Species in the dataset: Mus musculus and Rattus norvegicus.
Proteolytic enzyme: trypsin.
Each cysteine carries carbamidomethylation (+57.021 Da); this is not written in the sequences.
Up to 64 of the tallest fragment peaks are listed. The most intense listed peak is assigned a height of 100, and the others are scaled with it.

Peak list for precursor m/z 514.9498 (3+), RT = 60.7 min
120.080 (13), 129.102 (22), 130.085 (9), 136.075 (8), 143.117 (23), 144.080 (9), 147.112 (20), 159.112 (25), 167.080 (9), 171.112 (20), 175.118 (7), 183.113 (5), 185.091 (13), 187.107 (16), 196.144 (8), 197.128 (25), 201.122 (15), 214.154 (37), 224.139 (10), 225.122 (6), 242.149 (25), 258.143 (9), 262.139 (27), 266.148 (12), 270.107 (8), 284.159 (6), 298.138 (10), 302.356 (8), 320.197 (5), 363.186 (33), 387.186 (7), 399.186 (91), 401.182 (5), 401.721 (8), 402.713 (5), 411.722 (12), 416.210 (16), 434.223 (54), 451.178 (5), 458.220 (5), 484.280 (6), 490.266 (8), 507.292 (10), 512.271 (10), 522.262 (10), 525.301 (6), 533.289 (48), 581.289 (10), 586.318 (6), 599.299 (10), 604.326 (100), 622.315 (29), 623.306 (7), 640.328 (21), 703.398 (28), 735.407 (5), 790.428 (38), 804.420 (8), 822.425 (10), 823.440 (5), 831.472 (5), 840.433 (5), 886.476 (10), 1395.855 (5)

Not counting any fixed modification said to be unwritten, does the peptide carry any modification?
The answer is no.

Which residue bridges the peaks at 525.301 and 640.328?
The spacing of 115.027 matches aspartate (D), whose residue mass is 115.027.

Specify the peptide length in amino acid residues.
15 residues long.

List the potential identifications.
QLPSVDISVAVATDK
Match probability: 99%
Competing matches: none close

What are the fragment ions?
604.326 = y6, 399.186 = int. PSVD, 434.223 = y4, 533.289 = y5, 790.428 = y8, 214.154 = a2, 363.186 = y3, 622.315 = b6-H2O, 703.398 = y7, 262.139 = y2, 242.149 = b2, 159.112 = int. SV-CO, 143.117 = int. VA-CO, 129.102 = y1-H2O, 640.328 = b6, 171.112 = int. VA, 147.112 = y1, 416.210 = y4-H2O, 187.107 = int. SV, 201.122 = int. IS, 185.091 = int. PS, 266.148 = int. PSV-H2O, 512.271 = int. PSVDI, 224.139 = b2-H2O, 822.425 = b8-H2O, 599.299 = int. PSVDIS, 507.292 = b5-H2O, 886.476 = y9-NH3, 167.080 = int. PS-H2O, 130.085 = y1-NH3, 258.143 = y5-H2O(2+), 387.186 = int. VATD, 623.306 = b6-NH3, 284.159 = int. PSV, 225.122 = b2-NH3, 525.301 = b5, 586.318 = y6-H2O, 183.113 = int. IS-H2O, 823.440 = b8-H2O M+1, 735.407 = b7-H2O

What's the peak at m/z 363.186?
The ion observed at m/z 363.186 is y3. It represents the last 3 residues (TDK), charge 1+.